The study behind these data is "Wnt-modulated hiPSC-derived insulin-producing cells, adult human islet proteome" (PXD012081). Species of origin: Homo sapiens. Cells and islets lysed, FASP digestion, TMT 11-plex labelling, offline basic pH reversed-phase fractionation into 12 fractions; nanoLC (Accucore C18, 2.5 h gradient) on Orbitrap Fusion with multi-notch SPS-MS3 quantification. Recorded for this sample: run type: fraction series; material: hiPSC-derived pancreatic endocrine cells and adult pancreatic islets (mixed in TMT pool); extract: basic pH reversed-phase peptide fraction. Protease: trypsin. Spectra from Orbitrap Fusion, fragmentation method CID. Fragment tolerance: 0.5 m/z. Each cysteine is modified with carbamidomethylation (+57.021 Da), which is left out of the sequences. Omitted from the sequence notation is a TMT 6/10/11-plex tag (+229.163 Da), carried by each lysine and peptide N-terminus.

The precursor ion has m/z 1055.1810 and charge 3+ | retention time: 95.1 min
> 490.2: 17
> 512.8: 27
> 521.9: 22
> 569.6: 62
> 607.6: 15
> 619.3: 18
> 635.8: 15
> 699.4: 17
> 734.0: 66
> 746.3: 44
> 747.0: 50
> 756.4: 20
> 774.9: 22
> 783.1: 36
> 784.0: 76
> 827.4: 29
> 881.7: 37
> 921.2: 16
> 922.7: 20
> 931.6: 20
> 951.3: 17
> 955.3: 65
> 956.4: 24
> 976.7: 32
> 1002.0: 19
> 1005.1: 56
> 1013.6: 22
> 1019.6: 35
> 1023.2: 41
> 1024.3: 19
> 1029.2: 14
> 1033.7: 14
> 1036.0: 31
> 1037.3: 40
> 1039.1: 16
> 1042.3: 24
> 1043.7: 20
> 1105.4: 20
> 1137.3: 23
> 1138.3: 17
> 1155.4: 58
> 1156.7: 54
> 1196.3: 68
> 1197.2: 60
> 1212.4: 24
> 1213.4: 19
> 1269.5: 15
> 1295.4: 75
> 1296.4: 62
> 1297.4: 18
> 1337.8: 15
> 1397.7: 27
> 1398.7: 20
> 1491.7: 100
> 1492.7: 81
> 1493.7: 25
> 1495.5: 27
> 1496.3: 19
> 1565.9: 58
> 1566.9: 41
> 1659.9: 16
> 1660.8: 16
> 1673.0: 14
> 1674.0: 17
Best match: not identified
Observed mass: 3162.521 Da